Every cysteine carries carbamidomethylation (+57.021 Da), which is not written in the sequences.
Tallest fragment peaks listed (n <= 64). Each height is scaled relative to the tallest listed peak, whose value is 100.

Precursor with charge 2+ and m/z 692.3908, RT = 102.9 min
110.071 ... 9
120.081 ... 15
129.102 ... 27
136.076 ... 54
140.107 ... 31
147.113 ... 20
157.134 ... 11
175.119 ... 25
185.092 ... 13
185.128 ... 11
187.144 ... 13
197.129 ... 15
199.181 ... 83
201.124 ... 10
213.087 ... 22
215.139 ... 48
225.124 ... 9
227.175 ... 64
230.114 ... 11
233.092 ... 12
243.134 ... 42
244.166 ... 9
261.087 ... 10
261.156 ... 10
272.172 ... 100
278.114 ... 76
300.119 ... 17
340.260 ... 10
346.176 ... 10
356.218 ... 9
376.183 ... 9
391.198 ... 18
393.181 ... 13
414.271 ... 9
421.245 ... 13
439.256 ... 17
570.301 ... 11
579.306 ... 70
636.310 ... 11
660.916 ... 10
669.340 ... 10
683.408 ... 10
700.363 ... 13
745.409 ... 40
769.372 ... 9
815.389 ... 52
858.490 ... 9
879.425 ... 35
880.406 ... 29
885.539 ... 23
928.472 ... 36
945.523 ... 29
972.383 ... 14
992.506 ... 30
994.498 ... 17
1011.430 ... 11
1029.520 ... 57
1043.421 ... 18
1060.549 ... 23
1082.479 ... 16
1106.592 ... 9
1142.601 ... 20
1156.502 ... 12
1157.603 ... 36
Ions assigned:
129.102	y1-H2O
147.113	y1
199.181	a2
227.175	b2
300.119	internal PDS
421.245	b4-H2O
439.256	b4
570.301	y10-H2O²⁺
579.306	y10²⁺
745.409	y6
858.490	y7
945.523	y8
1060.549	y9
1157.603	y10
Interpretation: LIPDSIGK[Propionyl]DIEK
P(correct): 0.90
Next best: nothing close
Modifications: propionylation on K8
Molecular formula: C62H106N14O21
Calculated mass: 1382.7657 Da
Precursor error: +1.0 ppm
Neutral mass: 1382.767 Da

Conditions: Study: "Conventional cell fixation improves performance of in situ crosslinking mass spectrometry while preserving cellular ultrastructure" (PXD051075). The study's record names Escherichia coli and Homo sapiens. Sample conditions: strain: A549; material: cells; treatment: no fixation; dose: 1 mM labeling reagent; time: 30 min labeling; medium: Ham's F-12K with 10% FBS. Protease for the digest: trypsin. Which instrument and fragmentation? Orbitrap Eclipse and HCD.